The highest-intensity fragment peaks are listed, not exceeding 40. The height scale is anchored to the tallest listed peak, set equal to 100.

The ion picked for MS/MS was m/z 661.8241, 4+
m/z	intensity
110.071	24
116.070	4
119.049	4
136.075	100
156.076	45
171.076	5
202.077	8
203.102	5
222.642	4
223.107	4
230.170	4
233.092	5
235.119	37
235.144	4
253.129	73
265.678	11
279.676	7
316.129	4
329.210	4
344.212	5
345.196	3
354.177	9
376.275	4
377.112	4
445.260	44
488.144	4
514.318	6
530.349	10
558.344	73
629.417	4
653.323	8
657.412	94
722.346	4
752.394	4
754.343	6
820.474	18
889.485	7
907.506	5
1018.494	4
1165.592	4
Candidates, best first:
#1 [TMT6plex]-NTIVYSTEGGM[Oxidation]DIEHVAEVTPH - 0.99
Elemental formula: C111[13C]4H179N28[15N]O40S; Intensity explained: 86%; Bond coverage: 13 of 21; Measured neutral mass: 2643.267 Da; Specificity: one end was not made by the enzyme; Residues whose order the peaks leave open: T7-E8, G9-I13, E14-H15, A17-V19
Assigned peaks: [(136.075, "imm. Y"), (657.412, "b(4)+"), (253.129, "y(2)+"), (558.344, "b(3)+"), (156.076, "y(1)+"), (445.260, "b(2)+"), (235.119, "y(2)-H2O+"), (110.071, "imm. H"), (820.474, "b(5)+"), (530.349, "a(3)+"), (354.177, "y(3)+"), (653.323, "y(6)+"), (754.343, "y(14)++"), (344.212, "b(1)+"), (907.506, "b(6)+"), (722.346, "y(14)-CH4SO++"), (629.417, "a(4)+"), (230.170, "whole tag"), (752.394, "y(7)+"), (1018.494, "y(9)+"), (377.112, "int GGM[Oxidation]D")]

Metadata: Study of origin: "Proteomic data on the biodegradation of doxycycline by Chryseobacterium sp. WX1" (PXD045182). The sample originates from Chryseobacterium sp. P567. Conditions of this sample: strain: WX1; material: cells; time: 24 h; medium: doxycycline degradation medium. Digest: trypsin. The instrument was Orbitrap Exploris 480, and the fragmentation method was HCD.